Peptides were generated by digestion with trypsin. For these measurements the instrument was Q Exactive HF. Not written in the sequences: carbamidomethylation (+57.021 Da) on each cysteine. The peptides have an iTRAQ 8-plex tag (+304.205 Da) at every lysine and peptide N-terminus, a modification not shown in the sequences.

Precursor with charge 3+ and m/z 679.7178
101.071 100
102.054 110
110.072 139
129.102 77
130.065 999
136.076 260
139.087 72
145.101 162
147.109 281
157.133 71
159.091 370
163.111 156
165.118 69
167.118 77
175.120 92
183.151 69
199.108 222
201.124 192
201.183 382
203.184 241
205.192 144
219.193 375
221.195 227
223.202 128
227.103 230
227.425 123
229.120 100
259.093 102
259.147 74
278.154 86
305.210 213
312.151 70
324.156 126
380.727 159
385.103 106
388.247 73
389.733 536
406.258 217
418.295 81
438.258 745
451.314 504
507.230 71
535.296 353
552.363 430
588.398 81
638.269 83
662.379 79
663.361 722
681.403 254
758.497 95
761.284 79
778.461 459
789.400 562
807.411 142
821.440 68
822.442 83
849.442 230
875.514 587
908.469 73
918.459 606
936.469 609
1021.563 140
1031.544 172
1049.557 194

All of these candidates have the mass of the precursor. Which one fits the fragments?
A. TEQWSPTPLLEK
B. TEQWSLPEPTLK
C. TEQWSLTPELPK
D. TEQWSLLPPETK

The answer is D, TEQWSLLPPETK. Looking at matched b and y ions, we get 6 for A, 7 for B, 7 for C and 13 for D.

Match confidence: 0.99
Ions assigned:
mz,ion
438.258,y5²⁺
663.361,b3
936.469,b5
918.459,b5-H2O
875.514,y5
389.733,y4²⁺
451.314,y1
778.461,y4
552.363,y2
159.091,Imm-W
535.296,b2
681.403,y3
849.442,b4
227.103,PE internal
199.108,PE-CO internal
406.258,b1
305.210,intact tag
1049.557,b6
201.124,SL internal
1031.544,b6-H2O
380.727,y4-H2O²⁺
1021.563,a6
324.156,PPE internal
102.054,Imm-E
101.071,Imm-Q
908.469,a5
821.440,a4